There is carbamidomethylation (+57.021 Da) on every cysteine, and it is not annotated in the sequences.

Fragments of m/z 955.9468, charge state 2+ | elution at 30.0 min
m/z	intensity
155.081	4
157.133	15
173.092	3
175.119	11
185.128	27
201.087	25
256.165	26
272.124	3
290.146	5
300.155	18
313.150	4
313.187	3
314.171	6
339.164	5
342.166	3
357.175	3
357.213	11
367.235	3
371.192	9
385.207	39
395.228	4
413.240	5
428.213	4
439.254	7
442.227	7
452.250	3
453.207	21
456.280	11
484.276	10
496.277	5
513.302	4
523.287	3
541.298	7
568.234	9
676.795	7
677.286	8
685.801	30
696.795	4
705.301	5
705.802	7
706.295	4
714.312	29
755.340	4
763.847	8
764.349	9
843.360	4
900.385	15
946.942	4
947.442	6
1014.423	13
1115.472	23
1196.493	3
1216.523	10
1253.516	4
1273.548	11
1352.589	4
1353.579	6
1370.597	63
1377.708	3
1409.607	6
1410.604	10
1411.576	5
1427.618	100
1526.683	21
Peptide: ALAEVGPGTTNGQFDYDR (99%)
Modified residues: none
Monoisotopic mass: 1909.8806 Da
Error: -0.8 ppm
Share of listed intensity explained: 89%
Precursor neutral mass: 1909.879 Da
Cleavage: one end was not made by the enzyme
Marked peaks:
155.081	4	internal GP
157.133	15	a2
173.092	3	internal AE-CO
175.119	11	y1
185.128	27	b2
201.087	25	internal AE
256.165	26	b3
272.124	3	?
290.146	5	y2
300.155	18	internal AEV
313.150	4	internal GPGT
313.187	3	?
314.171	6	internal LAE
339.164	5	?
342.166	3	?
357.175	3	internal AEVG
357.213	11	a4
367.235	3	?
371.192	9	?
385.207	39	b4
395.228	4	?
413.240	5	internal LAEV
428.213	4	?
439.254	7	?
442.227	7	?
452.250	3	?
453.207	21	y3
456.280	11	a5
484.276	10	b5
496.277	5	?
513.302	4	a6
523.287	3	b6-H2O
541.298	7	b6
568.234	9	y4
676.795	7	y12-H2O++
677.286	8	y12-NH3++
685.801	30	y12++
696.795	4	?
705.301	5	y13-H2O++
705.802	7	y13-NH3++
706.295	4	?
714.312	29	y13++
755.340	4	y14-NH3++
763.847	8	y14++
764.349	9	y14++ isotope
843.360	4	y6
900.385	15	y7
946.942	4	prec-H2O++
947.442	6	prec-H2O++ isotope
1014.423	13	y8
1115.472	23	y9
1196.493	3	?
1216.523	10	y10
1253.516	4	?
1273.548	11	y11
1352.589	4	y12-H2O
1353.579	6	y12-NH3
1370.597	63	y12
1377.708	3	?
1409.607	6	y13-H2O
1410.604	10	y13-H2O isotope
1411.576	5	?
1427.618	100	y13
1526.683	21	y14

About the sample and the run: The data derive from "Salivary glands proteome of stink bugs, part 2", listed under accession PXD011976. The origin of the sample is Nezara viridula. Proteolysis: trypsin. Mass spectrometer: Q Exactive Plus.